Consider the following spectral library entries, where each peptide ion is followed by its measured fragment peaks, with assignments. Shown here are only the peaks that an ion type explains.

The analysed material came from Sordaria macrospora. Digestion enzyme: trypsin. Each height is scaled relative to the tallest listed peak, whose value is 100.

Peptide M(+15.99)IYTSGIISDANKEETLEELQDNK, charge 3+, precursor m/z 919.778
mass:197.128; I:4; id:b2-CH4SO
mass:233.132; I:100; id:a2
mass:244.129; I:3; id:y2-NH3
mass:246.108; I:2; id:int. TSG
mass:258.146; I:3; id:int. KE
mass:261.127; I:32; id:b2
mass:261.156; I:18; id:y2
mass:359.192; I:3; id:int. TSGI
mass:360.193; I:9; id:b3-CH4SO
mass:376.184; I:11; id:y3
mass:406.187; I:2; id:b3-H2O
mass:424.189; I:35; id:b3
mass:461.238; I:2; id:b4-CH4SO
mass:486.227; I:3; id:y4-H2O
mass:487.216; I:5; id:y4-NH3
mass:504.242; I:13; id:y4
mass:507.226; I:3; id:b4-H2O
mass:525.236; I:6; id:b4
mass:617.327; I:17; id:y5
mass:651.277; I:2; id:b6-H2O
mass:669.289; I:2; id:b6
mass:718.374; I:2; id:b7-CH4SO
mass:746.369; I:10; id:y6
mass:754.374; I:2; id:a7
mass:764.373; I:2; id:b7-H2O
mass:782.364; I:2; id:b7
mass:830.903; I:2; id:y14^2+
mass:857.395; I:3; id:y7-H2O
mass:875.407; I:18; id:y7
mass:923.424; I:3; id:y16-NH3^2+
mass:988.478; I:6; id:y8
mass:1065.010; I:2; id:y19-NH3^2+
mass:1073.529; I:7; id:y19^2+
mass:1089.546; I:15; id:y9
mass:1108.525; I:5; id:y20-NH3^2+
mass:1117.055; I:8; id:y20^2+
mass:1167.590; I:11; id:y21^2+
mass:1168.546; I:11; id:b11
mass:1218.583; I:19; id:y10
mass:1240.596; I:9; id:b22-NH3^2+
mass:1249.121; I:11; id:y22^2+
mass:1306.125; I:4; id:b23^2+
mass:1330.608; I:2; id:y11-NH3
mass:1347.625; I:20; id:y11
mass:1475.693; I:6; id:y12
mass:1589.756; I:7; id:y13
mass:1660.775; I:4; id:y14
mass:1661.788; I:5; id:y14 13C
mass:1845.800; I:3; id:y16-NH3
mass:1862.851; I:29; id:y16
mass:1957.923; I:2; id:y17-H2O
mass:1958.909; I:8; id:y17-NH3
mass:1975.949; I:40; id:y17
mass:2237.073; I:4; id:b20-NH3
mass:2316.077; I:11; id:y21-H2O
Conf.: 99%

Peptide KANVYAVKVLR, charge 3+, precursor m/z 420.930
mass:112.087; I:4; id:immonium R-NH3
mass:136.076; I:76; id:immonium Y
mass:175.119; I:66; id:y1
mass:183.113; I:7; id:b2-NH3
mass:249.675; I:7; id:y4-NH3^2+
mass:285.155; I:20; id:int. ANV
mass:288.203; I:19; id:y2
mass:297.156; I:5; id:b3-NH3
mass:315.177; I:15; id:b6-H2O^2+
mass:343.239; I:6; id:y6^2+
mass:387.271; I:77; id:y3
mass:396.224; I:16; id:b4-NH3
mass:413.250; I:18; id:b4
mass:415.258; I:40; id:precursor-NH3^3+
mass:424.771; I:17; id:y7^2+
mass:448.219; I:5; id:int. ANVY
mass:498.341; I:5; id:y4-NH3
mass:515.366; I:100; id:y4
mass:559.282; I:8; id:b5-NH3
mass:566.847; I:29; id:y10^2+
mass:576.311; I:12; id:b5
mass:614.441; I:31; id:y5
mass:630.323; I:12; id:b6-NH3
mass:647.352; I:24; id:b6
mass:685.471; I:59; id:y6
mass:746.422; I:10; id:b7
mass:848.535; I:73; id:y7
mass:947.604; I:31; id:y8
mass:1260.776; I:20; id:precursor
Conf.: 99%

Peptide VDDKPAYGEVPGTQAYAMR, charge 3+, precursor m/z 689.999
mass:155.079; I:4; id:int. PG
mass:169.097; I:2; id:int. PA
mass:175.119; I:3; id:y1
mass:215.102; I:2; id:b2
mass:244.130; I:1; id:int. DK
mass:256.128; I:2; id:int. PGT
mass:350.132; I:1; id:int. YGE
mass:377.196; I:2; id:y3
mass:384.186; I:2; id:int. PGTQ
mass:455.222; I:1; id:int. PGTQA
mass:518.223; I:6; id:int. PAYGE
mass:540.258; I:9; id:y4
mass:611.296; I:12; id:y5
mass:617.292; I:4; id:int. PAYGEV
mass:722.329; I:1; id:y6-NH3
mass:739.355; I:9; id:y6
mass:789.372; I:4; id:b7
mass:840.399; I:7; id:y7
mass:846.399; I:3; id:b8
mass:897.423; I:22; id:y8
mass:957.422; I:3; id:b9-H2O
mass:975.441; I:25; id:b9
mass:994.476; I:100; id:y9
mass:1074.510; I:9; id:b10
Conf.: 99%